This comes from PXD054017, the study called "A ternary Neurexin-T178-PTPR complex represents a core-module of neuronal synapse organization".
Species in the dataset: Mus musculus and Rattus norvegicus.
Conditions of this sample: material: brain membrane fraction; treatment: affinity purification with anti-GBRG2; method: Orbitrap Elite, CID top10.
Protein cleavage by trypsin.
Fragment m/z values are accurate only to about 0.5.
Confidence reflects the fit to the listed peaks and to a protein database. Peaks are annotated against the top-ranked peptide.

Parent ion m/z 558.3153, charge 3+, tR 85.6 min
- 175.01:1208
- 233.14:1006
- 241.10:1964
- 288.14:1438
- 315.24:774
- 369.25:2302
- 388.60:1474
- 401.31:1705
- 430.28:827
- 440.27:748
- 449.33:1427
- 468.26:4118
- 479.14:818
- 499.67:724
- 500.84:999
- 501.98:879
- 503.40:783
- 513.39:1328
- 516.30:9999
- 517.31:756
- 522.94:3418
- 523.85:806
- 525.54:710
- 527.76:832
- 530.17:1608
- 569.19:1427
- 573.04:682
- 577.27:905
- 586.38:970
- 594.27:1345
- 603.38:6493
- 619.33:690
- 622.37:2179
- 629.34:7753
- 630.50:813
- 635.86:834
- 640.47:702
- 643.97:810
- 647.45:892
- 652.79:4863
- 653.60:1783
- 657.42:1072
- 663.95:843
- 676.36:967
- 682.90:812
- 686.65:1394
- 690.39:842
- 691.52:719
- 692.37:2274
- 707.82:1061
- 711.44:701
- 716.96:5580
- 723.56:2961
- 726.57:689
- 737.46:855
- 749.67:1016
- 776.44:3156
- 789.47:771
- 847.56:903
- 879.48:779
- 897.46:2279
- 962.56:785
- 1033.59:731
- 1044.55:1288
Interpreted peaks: 175.01: y1, 241.10: b2, 288.14: y2, 315.24: y5++, 369.25: b3, 401.31: y3, 449.33: b9++, 468.26: b4, 516.30: y4, 522.94: b10++, 569.19: b5, 603.38: y11++, 622.37: b6-H2O, 629.34: y5, 630.50: y5 isotope, 640.47: b6, 643.97: y12-H2O++, 652.79: y12++, 711.44: b7, 716.96: y13++, 776.44: y6, 847.56: y7, 879.48: b9-H2O, 897.46: b9, 962.56: y8, 1033.59: y9, 1044.55: b10
Possible peptides:
- [Formyl]-IVQVTAADAFLDLIR [0.85]
- other [0.15]
Mods: formylation on the N-terminus
Elemental formula: C76H125N19O23
Theoretical neutral mass: 1671.9196 Da
Cleavages seen: 13 of 14
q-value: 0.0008
Measured neutral mass: 1671.924 Da
Residues the ladder does not order: I1-V2